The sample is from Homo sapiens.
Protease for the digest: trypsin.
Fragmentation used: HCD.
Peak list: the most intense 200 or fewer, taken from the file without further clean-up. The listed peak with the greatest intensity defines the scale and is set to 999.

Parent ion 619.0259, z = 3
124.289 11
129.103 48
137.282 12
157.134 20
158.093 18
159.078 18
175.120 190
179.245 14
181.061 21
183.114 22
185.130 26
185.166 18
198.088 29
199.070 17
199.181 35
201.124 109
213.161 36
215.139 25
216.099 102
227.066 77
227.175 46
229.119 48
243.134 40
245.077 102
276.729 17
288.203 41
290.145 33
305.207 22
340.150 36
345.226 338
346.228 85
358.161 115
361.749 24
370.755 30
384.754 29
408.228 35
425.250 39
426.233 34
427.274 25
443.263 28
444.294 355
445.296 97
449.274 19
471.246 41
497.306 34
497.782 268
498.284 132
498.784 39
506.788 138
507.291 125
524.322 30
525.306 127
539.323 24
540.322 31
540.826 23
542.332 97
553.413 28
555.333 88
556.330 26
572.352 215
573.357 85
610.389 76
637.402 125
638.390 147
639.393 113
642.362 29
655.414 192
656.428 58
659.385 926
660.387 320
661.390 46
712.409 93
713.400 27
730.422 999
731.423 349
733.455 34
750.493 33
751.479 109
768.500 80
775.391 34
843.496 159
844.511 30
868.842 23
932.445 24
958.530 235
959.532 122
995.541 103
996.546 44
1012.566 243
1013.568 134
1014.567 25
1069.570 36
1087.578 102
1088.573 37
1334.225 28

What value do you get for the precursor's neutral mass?
The expression (m/z − 1.00728) × 3 evaluates to 1854.056 Da.

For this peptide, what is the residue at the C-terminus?
Residue: arginine (R).

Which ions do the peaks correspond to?
  157.134 int. LA-28
  158.093 y1-17
  159.078 int. AS
  175.120 y1
  185.130 int. LA
  185.166 int. VL-28
  198.088 b2-18
  199.070 b2-17
  199.181 int. LL-28
  201.124 int. DL-28
  213.161 int. VL
  215.139 int. LE-28
  216.099 b2
  227.066 int. ED-18
  227.175 int. LL
  229.119 int. DL
  243.134 int. LE
  245.077 int. ED
  288.203 y2
  340.150 int. LED-18
  345.226 y3
  346.228 y3 M+1
  358.161 int. LED
  384.754 b7^2+
  425.250 b4-18
  426.233 b4-17
  443.263 b4
  444.294 y4
  445.296 y4 M+1
  449.274 b8^2+
  471.246 int. LLED
  497.782 b9-18^2+
  498.284 b9-18^2+ M+1
  498.784 b9-18^2+ M+2
  506.788 b9^2+
  507.291 b9^2+ M+1
  524.322 b5-18
  525.306 b5-17
  542.332 b5
  572.352 y5
  573.357 y5 M+1
  637.402 b6-18
  638.390 b6-17
  639.393 b6-17 M+1
  642.362 b12^2+
  655.414 b6
  659.385 y6
  660.387 y6 M+1
  661.390 y6 M+2
  712.409 y7-18
  713.400 y7-17
  730.422 y7
  731.423 y7 M+1
  750.493 b7-18
  751.479 b7-17
  768.500 b7
  958.530 y9
  959.532 y9 M+1
  995.541 b9-17
  996.546 b9-17 M+1
  1012.566 b9
  1013.568 b9 M+1
  1014.567 b9 M+2
  1069.570 y10-18
  1087.578 y10
  1088.573 y10 M+1

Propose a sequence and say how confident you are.
QSKVVLLEDLASQVGLR
Estimated confidence: 0.99

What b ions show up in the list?
b2, b4, b5, b6, b7, b8, b9 and b12.

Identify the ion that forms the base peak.
m/z 730.422 = y7; the last 7 residues (ASQVGLR), charge 1+.

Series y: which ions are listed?
y1, y2, y3, y4, y5, y6, y7, y9 and y10.